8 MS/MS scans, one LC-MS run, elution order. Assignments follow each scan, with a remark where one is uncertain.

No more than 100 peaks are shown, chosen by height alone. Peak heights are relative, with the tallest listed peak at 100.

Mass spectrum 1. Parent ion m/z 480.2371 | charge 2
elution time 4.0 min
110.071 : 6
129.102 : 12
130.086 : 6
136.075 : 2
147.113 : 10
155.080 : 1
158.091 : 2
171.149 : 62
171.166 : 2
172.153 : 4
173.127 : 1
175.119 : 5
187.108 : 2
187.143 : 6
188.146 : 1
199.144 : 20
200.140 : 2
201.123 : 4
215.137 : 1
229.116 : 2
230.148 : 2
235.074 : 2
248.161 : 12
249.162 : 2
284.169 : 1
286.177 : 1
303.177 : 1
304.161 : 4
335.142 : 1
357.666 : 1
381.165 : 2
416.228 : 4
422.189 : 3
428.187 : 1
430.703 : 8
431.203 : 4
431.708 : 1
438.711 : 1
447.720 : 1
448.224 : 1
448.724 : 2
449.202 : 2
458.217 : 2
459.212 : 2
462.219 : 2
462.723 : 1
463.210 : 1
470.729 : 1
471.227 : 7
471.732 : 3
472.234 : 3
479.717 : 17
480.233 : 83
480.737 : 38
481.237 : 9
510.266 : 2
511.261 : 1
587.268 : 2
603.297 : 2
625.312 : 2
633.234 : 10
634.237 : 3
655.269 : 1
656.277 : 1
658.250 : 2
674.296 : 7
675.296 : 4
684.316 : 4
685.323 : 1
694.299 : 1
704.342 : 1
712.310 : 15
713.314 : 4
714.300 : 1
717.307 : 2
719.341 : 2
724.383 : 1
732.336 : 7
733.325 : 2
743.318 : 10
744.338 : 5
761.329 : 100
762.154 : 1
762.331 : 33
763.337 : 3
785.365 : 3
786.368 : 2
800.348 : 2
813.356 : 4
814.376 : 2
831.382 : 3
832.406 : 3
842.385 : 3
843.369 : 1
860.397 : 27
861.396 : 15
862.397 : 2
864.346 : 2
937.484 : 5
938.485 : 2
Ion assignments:
147.113	y(1)
248.161	y(2)
587.268	y(5)
674.296	y(6)
761.329	y(7)
381.165	y(7)^2
860.397	y(8)
430.703	y(8)^2
199.144	b(2)
286.177	b(3)
712.310	b(7)
813.356	b(8)
129.102	y(1)-18
130.086	y(1)-17
230.148	y(2)-18
743.318	y(7)-18
842.385	y(8)-18
843.369	y(8)-17
422.189	y(8)-17^2
694.299	b(7)-18
171.149	a(2)
684.316	a(7)
785.365	a(8)
471.227	p-18^2
480.233	p^2
187.108	internal VS
172.153	a(2)+i
249.162	y(2)+i
431.203	y(8)^2+i
431.708	y(8)^2+2i
471.732	p-18^2+i
472.234	p-18^2+2i
480.737	p^2+i
481.237	p^2+2i
675.296	y(6)+i
685.323	a(7)+i
713.314	b(7)+i
762.331	y(7)+i
763.337	y(7)+2i
786.368	a(8)+i
861.396	y(8)+i
862.397	y(8)+2i
Proposed peptides:
  VVSSSTETK with a sodium ion in place of a proton (+21.982 Da); the site is not settled (fairly confident)

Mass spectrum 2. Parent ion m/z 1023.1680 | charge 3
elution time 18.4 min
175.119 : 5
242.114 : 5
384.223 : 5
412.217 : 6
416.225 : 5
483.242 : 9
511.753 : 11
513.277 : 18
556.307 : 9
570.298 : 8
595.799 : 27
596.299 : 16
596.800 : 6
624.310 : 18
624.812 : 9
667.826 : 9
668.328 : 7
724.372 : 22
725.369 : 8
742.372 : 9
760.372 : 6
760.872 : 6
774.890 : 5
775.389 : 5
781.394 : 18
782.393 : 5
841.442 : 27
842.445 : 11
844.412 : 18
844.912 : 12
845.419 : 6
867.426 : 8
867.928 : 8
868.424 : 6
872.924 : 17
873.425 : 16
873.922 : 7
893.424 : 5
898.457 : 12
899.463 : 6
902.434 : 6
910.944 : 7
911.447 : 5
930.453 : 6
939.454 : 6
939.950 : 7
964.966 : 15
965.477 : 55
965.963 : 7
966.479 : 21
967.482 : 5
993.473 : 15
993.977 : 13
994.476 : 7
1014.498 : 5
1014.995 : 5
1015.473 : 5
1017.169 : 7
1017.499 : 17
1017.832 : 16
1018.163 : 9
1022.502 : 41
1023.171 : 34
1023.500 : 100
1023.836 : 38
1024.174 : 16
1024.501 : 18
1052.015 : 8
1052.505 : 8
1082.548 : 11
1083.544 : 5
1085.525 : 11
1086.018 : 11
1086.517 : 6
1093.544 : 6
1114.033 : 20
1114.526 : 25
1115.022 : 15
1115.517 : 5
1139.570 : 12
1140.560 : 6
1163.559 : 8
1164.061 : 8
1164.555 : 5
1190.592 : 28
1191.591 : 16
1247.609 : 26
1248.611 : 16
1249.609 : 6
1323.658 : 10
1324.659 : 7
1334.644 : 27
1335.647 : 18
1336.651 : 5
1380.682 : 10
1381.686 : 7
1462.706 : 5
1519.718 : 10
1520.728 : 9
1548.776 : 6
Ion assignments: none
Proposed peptides: no peptide assigned

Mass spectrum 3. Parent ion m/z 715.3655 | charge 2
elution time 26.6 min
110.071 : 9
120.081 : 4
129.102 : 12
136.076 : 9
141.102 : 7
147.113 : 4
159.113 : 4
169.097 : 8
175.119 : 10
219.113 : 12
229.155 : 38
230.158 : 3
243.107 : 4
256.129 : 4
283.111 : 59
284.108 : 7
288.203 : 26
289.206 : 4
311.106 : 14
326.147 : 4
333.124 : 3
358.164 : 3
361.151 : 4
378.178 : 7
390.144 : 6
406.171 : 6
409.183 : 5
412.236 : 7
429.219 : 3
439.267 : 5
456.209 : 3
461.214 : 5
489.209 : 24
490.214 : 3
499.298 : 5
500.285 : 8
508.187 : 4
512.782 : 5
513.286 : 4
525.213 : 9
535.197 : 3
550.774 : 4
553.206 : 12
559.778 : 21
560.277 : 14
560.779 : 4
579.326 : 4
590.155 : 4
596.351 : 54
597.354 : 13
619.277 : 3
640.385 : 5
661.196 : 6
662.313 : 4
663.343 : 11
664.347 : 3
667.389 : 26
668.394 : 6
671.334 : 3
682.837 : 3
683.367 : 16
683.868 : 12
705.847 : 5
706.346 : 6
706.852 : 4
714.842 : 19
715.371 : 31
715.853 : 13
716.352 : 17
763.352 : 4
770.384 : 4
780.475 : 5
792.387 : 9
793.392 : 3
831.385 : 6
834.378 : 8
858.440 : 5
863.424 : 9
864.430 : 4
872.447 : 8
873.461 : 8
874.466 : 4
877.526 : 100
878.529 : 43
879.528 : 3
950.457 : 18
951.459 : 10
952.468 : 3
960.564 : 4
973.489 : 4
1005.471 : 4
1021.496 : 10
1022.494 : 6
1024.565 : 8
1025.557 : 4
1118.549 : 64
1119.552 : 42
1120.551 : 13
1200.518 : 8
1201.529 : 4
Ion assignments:
175.119	y(1)
499.298	y(4)
596.351	y(5)
667.389	y(6)
780.475	y(7)
877.526	y(8)
439.267	y(8)^2
1024.565	y(9)
512.782	y(9)^2
406.171	b(5)
553.206	b(6)
763.352	b(8)
834.378	b(9)
579.326	y(5)-17
960.564	y(9)-64
489.209	b(6)-64
535.197	b(6)-18
770.384	b(9)-64
378.178	a(5)
525.213	a(6)
683.367	p-64^2
715.371	p^2
243.107	internal GGGA
333.124	internal GGAM(ox)
429.219	internal AM(ox)PI
136.076	Imm-Y
490.214	b(6)-64+i
513.286	y(9)^2+i
597.354	y(5)+i
668.394	y(6)+i
683.868	p-64^2+i
878.529	y(8)+i
879.528	y(8)+2i
Proposed peptides:
  YGGGAM(ox)PIAPPINR (confident)
Modifications: oxidation on M6 | Error: -1.3 ppm | Cleavage: one end was not made by the enzyme | Order taken from the database: Y1-A5, P11-N13

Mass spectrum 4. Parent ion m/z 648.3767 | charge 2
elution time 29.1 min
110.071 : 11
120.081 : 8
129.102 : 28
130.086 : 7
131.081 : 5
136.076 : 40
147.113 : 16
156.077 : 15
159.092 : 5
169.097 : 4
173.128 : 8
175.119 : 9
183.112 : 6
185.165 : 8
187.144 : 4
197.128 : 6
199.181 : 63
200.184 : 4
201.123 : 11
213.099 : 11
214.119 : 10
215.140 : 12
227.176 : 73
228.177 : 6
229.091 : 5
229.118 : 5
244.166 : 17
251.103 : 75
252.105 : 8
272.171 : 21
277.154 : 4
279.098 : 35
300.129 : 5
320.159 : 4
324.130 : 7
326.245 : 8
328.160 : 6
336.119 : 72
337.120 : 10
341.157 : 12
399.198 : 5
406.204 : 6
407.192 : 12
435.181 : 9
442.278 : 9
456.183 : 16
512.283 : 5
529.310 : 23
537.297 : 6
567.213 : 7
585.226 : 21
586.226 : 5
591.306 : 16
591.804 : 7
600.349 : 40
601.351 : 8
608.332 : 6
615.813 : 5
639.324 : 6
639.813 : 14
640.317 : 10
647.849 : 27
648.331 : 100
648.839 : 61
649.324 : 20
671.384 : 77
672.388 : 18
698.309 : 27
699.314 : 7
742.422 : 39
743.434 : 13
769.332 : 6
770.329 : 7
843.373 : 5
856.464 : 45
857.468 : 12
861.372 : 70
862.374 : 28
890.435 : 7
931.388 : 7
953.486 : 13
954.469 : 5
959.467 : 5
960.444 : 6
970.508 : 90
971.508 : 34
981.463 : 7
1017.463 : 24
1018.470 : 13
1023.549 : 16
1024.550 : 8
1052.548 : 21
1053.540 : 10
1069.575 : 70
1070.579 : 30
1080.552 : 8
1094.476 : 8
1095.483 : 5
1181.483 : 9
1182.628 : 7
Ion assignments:
175.119	y(1)
272.171	y(2)
442.278	y(4)
529.310	y(5)
600.349	y(6)
671.384	y(7)
742.422	y(8)
856.464	y(9)
970.508	y(10)
1069.575	y(11)
227.176	b(2)
326.245	b(3)
512.283	y(5)-17
953.486	y(10)-17
1052.548	y(11)-17
199.181	a(2)
214.119	internal VN
229.091	internal NN
300.129	internal NNA
328.160	internal VNN
399.198	internal VNNA
200.184	a(2)+i
228.177	b(2)+i
601.351	y(6)+i
672.388	y(7)+i
857.468	y(9)+i
971.508	y(10)+i
1070.579	y(11)+i
Proposed peptides:
  ILVNNAAASGLPR (confident)
Modifications: none | Error: +2.4 ppm | Cleavage: one end was not made by the enzyme | Order taken from the database: G10-L11

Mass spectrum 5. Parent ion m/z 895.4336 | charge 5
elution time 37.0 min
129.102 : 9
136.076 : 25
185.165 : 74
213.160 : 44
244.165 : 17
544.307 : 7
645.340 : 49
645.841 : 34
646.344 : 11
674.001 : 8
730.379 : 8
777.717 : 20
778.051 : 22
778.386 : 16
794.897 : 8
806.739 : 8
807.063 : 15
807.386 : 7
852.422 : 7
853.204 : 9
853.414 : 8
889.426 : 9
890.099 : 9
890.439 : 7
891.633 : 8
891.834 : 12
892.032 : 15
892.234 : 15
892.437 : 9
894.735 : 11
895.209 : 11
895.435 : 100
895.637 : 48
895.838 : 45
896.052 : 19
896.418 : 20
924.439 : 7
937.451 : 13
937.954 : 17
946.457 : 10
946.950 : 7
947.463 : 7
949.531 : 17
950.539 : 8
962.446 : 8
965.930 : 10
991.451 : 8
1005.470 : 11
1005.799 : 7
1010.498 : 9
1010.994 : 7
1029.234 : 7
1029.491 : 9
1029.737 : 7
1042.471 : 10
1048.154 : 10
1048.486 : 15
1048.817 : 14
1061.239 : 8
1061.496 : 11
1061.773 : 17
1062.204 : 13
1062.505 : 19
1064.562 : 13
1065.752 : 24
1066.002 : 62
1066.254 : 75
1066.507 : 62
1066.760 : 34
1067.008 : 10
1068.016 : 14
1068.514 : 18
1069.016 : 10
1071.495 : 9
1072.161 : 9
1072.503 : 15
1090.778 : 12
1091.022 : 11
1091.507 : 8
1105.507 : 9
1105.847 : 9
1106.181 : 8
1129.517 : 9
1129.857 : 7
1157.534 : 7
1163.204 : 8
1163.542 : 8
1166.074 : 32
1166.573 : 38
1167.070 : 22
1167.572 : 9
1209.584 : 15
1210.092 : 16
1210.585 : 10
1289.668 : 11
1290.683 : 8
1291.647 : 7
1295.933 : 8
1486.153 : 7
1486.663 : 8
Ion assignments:
244.165	y(2)
949.531	y(9)
1064.562	y(10)
1289.668	y(12)
645.340	y(12)^2
1010.498	y(18)^2
674.001	y(18)^3
213.160	b(2)
544.307	b(9)^2
730.379	b(13)^2
794.897	b(14)^2
852.422	b(15)^2
946.457	b(17)^2
1071.495	b(19)^2
1061.496	b(28)^3
129.102	y(1)-18
937.451	b(17)-18^2
937.954	b(17)-17^2
1062.505	b(19)-18^2
185.165	a(2)
891.633	p-17^5
136.076	Imm-Y
645.841	y(12)^2+i
646.344	y(12)^2+2i
891.834	p-17^5+i
892.032	p-17^5+2i
892.234	p-17^5+3i
950.539	y(9)+i
1010.994	y(18)^2+i
Proposed peptides:
  IVFTKPHYTATAEEDTSYSPVNDKEKDDPQN(deam)GTYIGLTPK as its M+2 isotope (fairly confident)
Modifications: deamidation on N31 | Order taken from the database: I1-V2, F3-T9, A10-E13, T16-S17, Y18-S19, P20-N22, D23-D28, P29-Q30, G32-T38, P39-K40

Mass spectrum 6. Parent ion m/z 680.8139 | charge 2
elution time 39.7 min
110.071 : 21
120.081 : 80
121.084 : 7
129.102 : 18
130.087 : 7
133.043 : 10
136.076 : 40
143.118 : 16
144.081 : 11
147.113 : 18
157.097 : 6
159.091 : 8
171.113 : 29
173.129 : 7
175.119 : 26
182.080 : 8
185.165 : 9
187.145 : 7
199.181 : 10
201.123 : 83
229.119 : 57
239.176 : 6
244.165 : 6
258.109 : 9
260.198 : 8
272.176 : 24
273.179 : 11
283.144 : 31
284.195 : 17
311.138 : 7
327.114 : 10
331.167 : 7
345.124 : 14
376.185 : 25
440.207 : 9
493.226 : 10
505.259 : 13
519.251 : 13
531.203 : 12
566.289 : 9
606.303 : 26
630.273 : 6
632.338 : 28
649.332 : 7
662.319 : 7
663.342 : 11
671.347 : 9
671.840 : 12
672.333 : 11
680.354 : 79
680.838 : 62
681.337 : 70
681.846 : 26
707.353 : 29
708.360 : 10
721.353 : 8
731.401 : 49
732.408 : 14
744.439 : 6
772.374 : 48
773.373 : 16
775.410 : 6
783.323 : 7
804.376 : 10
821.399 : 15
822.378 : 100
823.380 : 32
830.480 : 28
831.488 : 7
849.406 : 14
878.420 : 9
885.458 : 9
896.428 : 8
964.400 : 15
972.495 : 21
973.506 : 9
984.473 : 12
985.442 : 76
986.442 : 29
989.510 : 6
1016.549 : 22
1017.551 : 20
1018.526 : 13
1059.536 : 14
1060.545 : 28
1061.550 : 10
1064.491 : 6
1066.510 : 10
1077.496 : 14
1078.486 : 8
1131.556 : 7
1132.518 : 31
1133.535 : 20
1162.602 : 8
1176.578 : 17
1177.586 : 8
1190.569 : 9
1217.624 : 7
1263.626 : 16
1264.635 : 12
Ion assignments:
175.119	y(1)
505.259	y(4)
606.303	y(5)
707.353	y(6)
822.378	y(7)
985.442	y(8)
493.226	y(8)^2
1132.518	y(9)
229.119	b(2)
376.185	b(3)
804.376	y(7)-18
201.123	a(2)
120.081	Imm-F
133.043	Imm-C(cam)
136.076	Imm-Y
121.084	Imm-F+i
708.360	y(6)+i
823.380	y(7)+i
986.442	y(8)+i
Proposed peptides:
  DIFYN(deam)TTGC(cam)LR (confident)
Modifications: deamidation on N5 and carbamidomethylation on C9 | Error: +0.3 ppm | Order taken from the database: D1-I2, G8-L10

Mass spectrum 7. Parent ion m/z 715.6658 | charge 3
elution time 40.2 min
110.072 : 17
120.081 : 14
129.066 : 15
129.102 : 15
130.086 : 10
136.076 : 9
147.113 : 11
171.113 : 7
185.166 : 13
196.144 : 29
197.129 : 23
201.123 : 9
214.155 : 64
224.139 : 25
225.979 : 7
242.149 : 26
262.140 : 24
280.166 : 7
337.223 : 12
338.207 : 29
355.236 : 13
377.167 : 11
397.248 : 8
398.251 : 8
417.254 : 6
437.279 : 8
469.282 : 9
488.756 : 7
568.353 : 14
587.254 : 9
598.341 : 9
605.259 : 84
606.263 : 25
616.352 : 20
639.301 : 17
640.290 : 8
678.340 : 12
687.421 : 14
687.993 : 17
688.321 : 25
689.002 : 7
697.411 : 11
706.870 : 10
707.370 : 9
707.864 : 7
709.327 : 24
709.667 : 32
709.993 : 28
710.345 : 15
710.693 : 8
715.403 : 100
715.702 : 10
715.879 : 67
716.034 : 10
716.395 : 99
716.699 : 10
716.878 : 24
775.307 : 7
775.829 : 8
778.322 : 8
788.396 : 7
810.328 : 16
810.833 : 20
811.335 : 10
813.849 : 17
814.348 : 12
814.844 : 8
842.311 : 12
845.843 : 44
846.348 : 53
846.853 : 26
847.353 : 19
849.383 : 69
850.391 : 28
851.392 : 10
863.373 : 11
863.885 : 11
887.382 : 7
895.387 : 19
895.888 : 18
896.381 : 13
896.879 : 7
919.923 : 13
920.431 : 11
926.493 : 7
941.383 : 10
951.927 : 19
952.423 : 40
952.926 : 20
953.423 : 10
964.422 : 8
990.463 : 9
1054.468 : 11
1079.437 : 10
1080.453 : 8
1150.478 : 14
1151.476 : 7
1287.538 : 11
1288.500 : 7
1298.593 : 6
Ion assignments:
147.113	y(1)
262.140	y(2)
377.167	y(3)
605.259	y(5)
849.383	y(7)
964.422	y(8)
1079.437	y(9)
1150.478	y(10)
1287.538	y(11)
810.328	y(14)^2
845.843	y(15)^2
895.387	y(16)^2
951.927	y(17)^2
242.149	b(2)
355.236	b(3)
129.102	y(1)-18
130.086	y(1)-17
587.254	y(5)-18
813.849	y(15)-64^2
919.923	y(17)-64^2
224.139	b(2)-18
337.223	b(3)-18
338.207	b(3)-17
437.279	b(4)-17
488.756	b(9)-18^2
639.301	b(12)-18^2
688.321	b(13)-17^2
214.155	a(2)
709.327	p-18^3
171.113	internal VA
110.072	Imm-H
120.081	Imm-F
606.263	y(5)+i
709.667	p-18^3+i
810.833	y(14)^2+i
811.335	y(14)^2+2i
814.348	y(15)-64^2+i
814.844	y(15)-64^2+2i
846.348	y(15)^2+i
846.853	y(15)^2+2i
847.353	y(15)^2+3i
850.391	y(7)+i
851.392	y(7)+2i
895.888	y(16)^2+i
920.431	y(17)-64^2+i
952.423	y(17)^2+i
952.926	y(17)^2+2i
953.423	y(17)^2+3i
1151.476	y(10)+i
Proposed peptides:
  QILVAANM(ox)HADDPFPMDDK as its M+1 isotope (confident)
Modifications: oxidation on M8 | Order taken from the database: Q1-I2, A6-M8, P13-F14, P15-M16

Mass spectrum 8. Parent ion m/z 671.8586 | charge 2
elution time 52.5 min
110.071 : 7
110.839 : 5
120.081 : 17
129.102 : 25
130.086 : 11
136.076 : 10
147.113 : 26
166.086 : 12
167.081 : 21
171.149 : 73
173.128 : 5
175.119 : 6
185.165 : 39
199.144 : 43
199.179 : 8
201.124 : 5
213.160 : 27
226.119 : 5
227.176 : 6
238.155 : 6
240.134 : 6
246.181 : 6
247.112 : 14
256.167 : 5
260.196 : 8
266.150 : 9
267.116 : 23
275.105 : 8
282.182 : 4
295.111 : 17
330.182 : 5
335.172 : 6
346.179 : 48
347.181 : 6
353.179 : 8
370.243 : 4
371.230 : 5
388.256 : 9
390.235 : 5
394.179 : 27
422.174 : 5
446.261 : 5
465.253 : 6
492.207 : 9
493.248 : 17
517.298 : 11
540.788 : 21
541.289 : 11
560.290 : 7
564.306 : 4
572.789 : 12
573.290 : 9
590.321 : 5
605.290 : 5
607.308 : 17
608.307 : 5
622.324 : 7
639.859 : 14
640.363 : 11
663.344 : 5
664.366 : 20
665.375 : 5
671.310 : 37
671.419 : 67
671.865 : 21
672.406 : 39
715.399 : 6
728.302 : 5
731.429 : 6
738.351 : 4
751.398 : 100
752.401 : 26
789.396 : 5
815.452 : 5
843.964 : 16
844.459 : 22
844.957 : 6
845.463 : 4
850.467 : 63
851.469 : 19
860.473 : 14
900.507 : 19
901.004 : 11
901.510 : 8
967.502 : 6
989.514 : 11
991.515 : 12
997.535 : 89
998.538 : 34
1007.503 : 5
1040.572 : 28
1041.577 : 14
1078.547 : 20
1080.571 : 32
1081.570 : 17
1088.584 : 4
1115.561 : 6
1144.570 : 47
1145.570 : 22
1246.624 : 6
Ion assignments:
147.113	y(1)
260.196	y(2)
388.256	y(3)
517.298	y(4)
664.366	y(5)
751.398	y(6)
850.467	y(7)
997.535	y(8)
1144.570	y(9)
572.789	y(9)^2
622.324	y(10)^2
199.144	b(2)
346.179	b(3)
493.248	b(4)
129.102	y(1)-18
130.086	y(1)-17
370.243	y(3)-18
371.230	y(3)-17
1080.571	y(9)-64
540.788	y(9)-64^2
590.321	y(10)-64^2
282.182	b(3)-64
171.149	a(2)
465.253	a(4)
639.859	p-64^2
663.344	p-17^2
247.112	internal VM(ox)
267.116	internal M(ox)F-28
295.111	internal M(ox)F
394.179	internal VM(ox)F
492.207	internal SFEQ
120.081	Imm-F
347.181	b(3)+i
541.289	y(9)-64^2+i
573.290	y(9)^2+i
640.363	p-64^2+i
665.375	y(5)+i
752.401	y(6)+i
851.469	y(7)+i
998.538	y(8)+i
1081.570	y(9)-64+i
1145.570	y(9)+i
Proposed peptides:
  VVM(ox)FVSFEQIK (confident)
Modifications: oxidation on M3 | Error: +1.8 ppm | Cleavage: one end was not made by the enzyme | Order taken from the database: none

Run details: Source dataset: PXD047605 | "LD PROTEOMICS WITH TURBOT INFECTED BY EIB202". Organism of origin: Scophthalmus maximus. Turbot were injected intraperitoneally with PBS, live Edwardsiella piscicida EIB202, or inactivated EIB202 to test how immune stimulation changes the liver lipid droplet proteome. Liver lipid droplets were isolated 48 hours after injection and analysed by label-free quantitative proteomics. Liver homogenised in sucrose buffer, lipid droplets purified by ultracentrifugation and washing, proteins extracted; 4D label-free LC-MS/MS on Q Exactive HF. Sample conditions: material: liver lipid droplets; time: 48 hours post-injection; treatment: PBS injection (control). Digestion of the proteins employed trypsin. Fragment spectra were generated by HCD and measured on Q Exactive HF.